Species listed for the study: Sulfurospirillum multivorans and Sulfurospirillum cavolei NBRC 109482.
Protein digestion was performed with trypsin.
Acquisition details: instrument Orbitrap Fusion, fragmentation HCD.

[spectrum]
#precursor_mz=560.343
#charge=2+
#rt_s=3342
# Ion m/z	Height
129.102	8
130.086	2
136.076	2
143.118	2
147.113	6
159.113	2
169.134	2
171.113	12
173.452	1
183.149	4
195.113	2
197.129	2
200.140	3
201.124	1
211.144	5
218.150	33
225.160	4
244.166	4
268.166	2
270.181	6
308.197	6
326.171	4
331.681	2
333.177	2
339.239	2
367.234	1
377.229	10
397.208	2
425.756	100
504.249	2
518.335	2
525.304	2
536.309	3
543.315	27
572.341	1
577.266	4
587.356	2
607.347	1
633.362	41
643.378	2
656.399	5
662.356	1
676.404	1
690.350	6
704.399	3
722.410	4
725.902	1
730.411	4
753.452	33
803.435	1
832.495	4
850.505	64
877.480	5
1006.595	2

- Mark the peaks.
  147.113 [y1 +K]; 218.150 [y2 +A]; 333.177 [y3 +D]; 543.315 [y5 +PL]; 656.399 [y6 +L]; 753.452 [y7 +P]; 377.229 [y7^2+]; 850.505 [y8 +P]; 425.756 [y8^2+]; 1006.595 [y10 +GV]; 171.113 [b2 +LG]; 270.181 [b3 +V]; 367.234 [b4 +P]; 129.102 [y1-H2O]; 130.086 [y1-NH3]; 200.140 [y2-H2O]; 201.124 [y2-NH3]; 525.304 [y5-H2O]; 832.495 [y8-H2O]; 143.118 [a2]; 339.239 [a4]; 169.134 [int. VP-CO]; 183.149 [int. PL-CO]; 195.113 [int. PP]; 197.129 [int. VP]; 211.144 [int. PL]; 308.197 [int. PPL]; 326.171 [int. PLD]; 397.208 [int. PLDA]; 518.335 [int. PPLPL]; 536.309 [int. PLPLD]; 607.347 [int. PLPLDA]; 633.362 [int. PPLPLD]

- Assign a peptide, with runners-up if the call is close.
  1. LGVPPLPLDAK, 99%
Probable second peptide in the scan: SVKDM(ox)ILFSATNLPK, charge 3, m/z 560.64; its peaks: 244.166 [y2]; 572.341 [y5]; 577.266 [b5]; 643.378 [y6]; 690.350 [b6]; 730.411 [y7]; 803.435 [b7]; 877.480 [y8]